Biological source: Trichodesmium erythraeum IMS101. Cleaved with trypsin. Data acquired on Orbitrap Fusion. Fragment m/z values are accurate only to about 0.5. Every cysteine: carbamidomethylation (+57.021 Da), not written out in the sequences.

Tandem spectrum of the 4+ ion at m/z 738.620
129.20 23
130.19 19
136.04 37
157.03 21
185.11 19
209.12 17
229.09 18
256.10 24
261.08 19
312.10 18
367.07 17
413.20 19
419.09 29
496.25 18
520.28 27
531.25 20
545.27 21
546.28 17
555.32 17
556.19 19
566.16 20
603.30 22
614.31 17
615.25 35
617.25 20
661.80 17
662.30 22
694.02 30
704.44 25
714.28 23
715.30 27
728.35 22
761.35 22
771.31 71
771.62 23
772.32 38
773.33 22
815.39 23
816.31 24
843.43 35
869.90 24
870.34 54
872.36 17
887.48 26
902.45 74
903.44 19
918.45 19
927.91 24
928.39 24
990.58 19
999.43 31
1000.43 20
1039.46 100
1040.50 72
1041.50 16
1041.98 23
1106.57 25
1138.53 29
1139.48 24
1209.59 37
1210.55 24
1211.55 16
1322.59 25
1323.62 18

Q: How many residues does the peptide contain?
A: Residues: 29.

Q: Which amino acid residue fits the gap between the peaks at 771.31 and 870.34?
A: The two peaks differ by 99.03; this matches valine (V), residue mass 99.07.

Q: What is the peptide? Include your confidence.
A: AHAFGMVGVEVDGMDILAVHSAAQEAVAR, probability 0.99

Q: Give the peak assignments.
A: y5 545.27 | y8 815.39 | y9 902.45 | y10 1039.46 | y10 2+ 520.28 | y11 1138.53 | y12 1209.59 | y13 1322.59 | y13 2+ 661.80 | y18 2+ 927.91 | y20 2+ 1041.98 | b2 209.12 | b6 615.25 | b7 714.28 | b8 771.31 | b9 870.34 | b10 999.43 | b17 2+ 872.36 | y1-H2O 157.03 | y2-NH3 229.09 | y18-H2O 2+ 918.45 | y17 2+ or b26 3+ 869.90 | y9 isotope 903.44 | b10 isotope 1000.43 | y10 isotope 1040.50 | y11 isotope 1139.48 | y12 isotope 1210.55 | y13 isotope 1323.62

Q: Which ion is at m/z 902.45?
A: Ion y9 is the peak at m/z 902.45: the last 9 residues (SAAQEAVAR), charge 1+.

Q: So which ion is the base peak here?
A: Peak at m/z 1039.46, assigned y10: the last 10 residues (HSAAQEAVAR), charge 1+.